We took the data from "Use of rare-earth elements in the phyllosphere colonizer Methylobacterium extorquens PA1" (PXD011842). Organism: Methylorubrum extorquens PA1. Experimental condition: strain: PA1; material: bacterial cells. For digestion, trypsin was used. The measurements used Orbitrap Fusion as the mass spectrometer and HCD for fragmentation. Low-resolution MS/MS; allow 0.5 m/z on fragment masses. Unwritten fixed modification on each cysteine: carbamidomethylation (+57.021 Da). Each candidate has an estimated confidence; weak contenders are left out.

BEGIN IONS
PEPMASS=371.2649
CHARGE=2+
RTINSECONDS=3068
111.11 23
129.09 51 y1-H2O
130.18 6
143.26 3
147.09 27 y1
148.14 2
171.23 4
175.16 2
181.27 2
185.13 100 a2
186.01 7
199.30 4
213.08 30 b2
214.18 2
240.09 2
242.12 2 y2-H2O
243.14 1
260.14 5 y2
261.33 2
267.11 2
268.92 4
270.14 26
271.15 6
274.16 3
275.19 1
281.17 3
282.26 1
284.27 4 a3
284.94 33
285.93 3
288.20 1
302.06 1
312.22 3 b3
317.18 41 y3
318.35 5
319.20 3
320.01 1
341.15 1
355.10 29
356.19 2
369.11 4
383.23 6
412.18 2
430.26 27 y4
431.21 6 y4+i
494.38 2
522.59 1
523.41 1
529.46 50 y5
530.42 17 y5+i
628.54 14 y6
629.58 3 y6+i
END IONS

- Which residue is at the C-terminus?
  K = lysine.

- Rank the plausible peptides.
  {"LVVIGLK": "99%"}

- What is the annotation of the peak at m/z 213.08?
  Peak at m/z 213.08, assigned b2: the first 2 residues (LV), charge 1+.